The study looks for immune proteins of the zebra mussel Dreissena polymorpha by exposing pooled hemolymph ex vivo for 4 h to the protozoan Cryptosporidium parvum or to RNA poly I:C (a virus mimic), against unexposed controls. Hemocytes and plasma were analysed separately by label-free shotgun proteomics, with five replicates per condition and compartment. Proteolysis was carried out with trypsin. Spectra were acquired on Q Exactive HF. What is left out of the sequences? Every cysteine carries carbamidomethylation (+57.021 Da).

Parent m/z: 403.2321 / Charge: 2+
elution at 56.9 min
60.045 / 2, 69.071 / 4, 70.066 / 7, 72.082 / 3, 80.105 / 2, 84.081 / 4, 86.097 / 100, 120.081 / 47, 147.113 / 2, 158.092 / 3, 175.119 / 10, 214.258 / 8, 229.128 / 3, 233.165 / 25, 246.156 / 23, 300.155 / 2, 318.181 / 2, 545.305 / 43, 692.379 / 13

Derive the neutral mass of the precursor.
Result 804.450 Da; calc: (m/z − 1.00728) × 2.

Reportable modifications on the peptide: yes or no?
No modification to report.

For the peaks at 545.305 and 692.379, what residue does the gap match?
Subtraction gives 147.074, which matches the residue mass of phenylalanine (F) (147.068).

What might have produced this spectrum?
IFGLEAR [95%]

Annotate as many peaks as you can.
y1 +R = 175.119 | y2 +A = 246.156 | y5 +GLE = 545.305 | y6 +F = 692.379 | b3 +IFG = 318.181 | y1-NH3 = 158.092 | y2-NH3 = 229.128 | a2 = 233.165 | internal GLE = 300.155 | immonium L/I = 86.097 | immonium F = 120.081

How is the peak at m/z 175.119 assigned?
That peak, m/z 175.119, is y1: the last residue (R), charge 1+.